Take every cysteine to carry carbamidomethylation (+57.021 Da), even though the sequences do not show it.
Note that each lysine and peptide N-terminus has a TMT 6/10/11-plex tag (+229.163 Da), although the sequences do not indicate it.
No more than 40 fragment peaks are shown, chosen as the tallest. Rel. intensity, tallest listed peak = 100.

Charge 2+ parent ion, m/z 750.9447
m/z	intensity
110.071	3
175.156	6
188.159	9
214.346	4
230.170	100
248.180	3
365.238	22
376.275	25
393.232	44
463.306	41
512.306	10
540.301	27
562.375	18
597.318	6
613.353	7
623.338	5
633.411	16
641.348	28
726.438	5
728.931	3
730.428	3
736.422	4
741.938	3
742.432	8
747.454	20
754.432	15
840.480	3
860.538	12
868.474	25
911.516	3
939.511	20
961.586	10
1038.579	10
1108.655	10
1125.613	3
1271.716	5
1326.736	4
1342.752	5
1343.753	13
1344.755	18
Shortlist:
1. YFTLNAVSK, 99%
Formula: C65[13C]8H115N13[15N]2O18 | Mass error: -0.3 ppm | Explained intensity: 87%
Identified fragments: 376.275 is y1; 463.306 is y2; 562.375 is y3; 633.411 is y4; 747.454 is y5; 860.538 is y6; 961.586 is y7; 1108.655 is y8; 393.232 is b1; 540.301 is b2; 641.348 is b3; 754.432 is b4; 868.474 is b5; 939.511 is b6; 1038.579 is b7; 1125.613 is b8; 730.428 is y5-NH3; 623.338 is b3-H2O; 736.422 is b4-H2O; 365.238 is a1; 512.306 is a2; 613.353 is a3; 726.438 is a4; 840.480 is a5; 911.516 is a6; 741.938 is prec-H2O^2+; 742.432 is prec-NH3^2+; 230.170 is intact tag

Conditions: Digested with trypsin.